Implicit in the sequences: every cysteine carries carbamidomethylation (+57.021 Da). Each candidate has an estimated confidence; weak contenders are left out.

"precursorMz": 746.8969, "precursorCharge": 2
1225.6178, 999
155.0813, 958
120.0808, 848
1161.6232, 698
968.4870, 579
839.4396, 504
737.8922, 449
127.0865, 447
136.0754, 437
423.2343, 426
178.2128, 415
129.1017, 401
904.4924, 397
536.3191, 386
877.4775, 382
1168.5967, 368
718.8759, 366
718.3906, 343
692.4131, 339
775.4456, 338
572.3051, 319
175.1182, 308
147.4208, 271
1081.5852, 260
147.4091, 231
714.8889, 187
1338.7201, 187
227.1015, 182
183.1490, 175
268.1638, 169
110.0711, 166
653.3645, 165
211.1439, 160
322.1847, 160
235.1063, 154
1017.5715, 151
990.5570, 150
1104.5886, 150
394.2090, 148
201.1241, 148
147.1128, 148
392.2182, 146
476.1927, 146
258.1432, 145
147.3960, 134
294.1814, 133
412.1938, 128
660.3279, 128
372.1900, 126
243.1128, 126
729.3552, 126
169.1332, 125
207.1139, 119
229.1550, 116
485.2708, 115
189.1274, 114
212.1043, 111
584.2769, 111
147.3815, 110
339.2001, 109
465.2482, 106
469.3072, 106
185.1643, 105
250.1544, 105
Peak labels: 175.1182 y1 +R, 322.1847 y2 +F, 423.2343 y3 +T, 536.3191 y4 +L, 692.4131 y6 +GV, 839.4396 y7 +M[+15.9949], 968.4870 y8 +E, 1081.5852 y9 +L, 1168.5967 y10 +S, 1225.6178 y11 +G, 1338.7201 y12 +L, 718.3906 y13(2+) +P, 155.0813 b2 +GP, 268.1638 b3 +L, 775.4456 y7-64, 904.4924 y8-64, 1017.5715 y9-64, 1104.5886 y10-64, 1161.6232 y11-64, 250.1544 b3-18, 394.2090 b5-18, 127.0865 a2, 714.8889 parent-64(2+), 737.8922 parent-18(2+), 183.1490 int. PL-28, 201.1241 int. SL, 211.1439 int. PL, 258.1432 int. LGS, 120.0808 imm F
First choice: GPLGSLEM[+15.9949]GVLTFR
Estimated confidence: 99%
Mods: oxidation on M8; Monoisotopic mass: 1491.7756 Da; Mass error: +2.5 ppm; Intensity explained: 62%; Bond coverage: 12 of 13; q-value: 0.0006; Measured neutral mass: 1491.779 Da

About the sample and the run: Conditions of this sample: run type: standard; material: synthetic tryptic peptide pool. The mass spectrometer used was Orbitrap Fusion ETD, with HCD as the fragmentation method. Material: synthetic peptides.